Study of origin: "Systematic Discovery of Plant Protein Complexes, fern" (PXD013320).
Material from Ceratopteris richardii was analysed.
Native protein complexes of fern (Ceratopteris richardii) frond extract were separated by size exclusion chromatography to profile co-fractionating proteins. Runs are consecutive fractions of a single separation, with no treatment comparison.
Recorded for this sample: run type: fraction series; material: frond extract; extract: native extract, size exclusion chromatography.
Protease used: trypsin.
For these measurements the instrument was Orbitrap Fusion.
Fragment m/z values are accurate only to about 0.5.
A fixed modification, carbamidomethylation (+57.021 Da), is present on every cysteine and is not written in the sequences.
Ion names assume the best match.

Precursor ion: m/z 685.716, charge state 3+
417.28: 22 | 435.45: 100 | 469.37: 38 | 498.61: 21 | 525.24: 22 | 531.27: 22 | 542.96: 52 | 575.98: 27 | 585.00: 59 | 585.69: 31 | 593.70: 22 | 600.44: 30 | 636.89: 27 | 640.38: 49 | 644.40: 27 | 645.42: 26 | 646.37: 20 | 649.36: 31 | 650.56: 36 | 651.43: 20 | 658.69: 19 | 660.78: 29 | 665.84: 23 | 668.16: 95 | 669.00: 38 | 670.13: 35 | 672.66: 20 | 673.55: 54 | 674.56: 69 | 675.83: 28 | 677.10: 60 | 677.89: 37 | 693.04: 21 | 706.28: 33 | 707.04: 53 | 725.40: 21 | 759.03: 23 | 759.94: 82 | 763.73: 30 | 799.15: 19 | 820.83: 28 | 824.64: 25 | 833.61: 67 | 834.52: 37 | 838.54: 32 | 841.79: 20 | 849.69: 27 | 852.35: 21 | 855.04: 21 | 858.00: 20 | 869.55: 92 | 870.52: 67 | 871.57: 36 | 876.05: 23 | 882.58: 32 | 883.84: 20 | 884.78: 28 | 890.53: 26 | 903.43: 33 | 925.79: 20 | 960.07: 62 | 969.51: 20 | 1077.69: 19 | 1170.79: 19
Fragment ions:
417.28: y3
435.45: y7^2+
531.27: b6
585.69: y10^2+
593.70: b12^2+
644.40: b7
706.28: y12^2+
763.73: b15^2+
869.55: y7
884.78: y16^2+
1170.79: y10
Best candidate: SSLATAIIQATEPELILER
Confidence: good
Chemical formula: C90H155N23O31
Calculated monoisotopic mass: 2054.1259 Da
Share of listed intensity explained: 19%
Bonds covered: 7 of 18
Protein match: FAD-binding domain-containing protein (KP509_31G037200, A0A8T2QXV4)
Measured neutral mass: 2054.126 Da
Stretches of unproven order: S1-L3, A4-A6, I8-Q9, A10-E12, P13-L15, L17-R19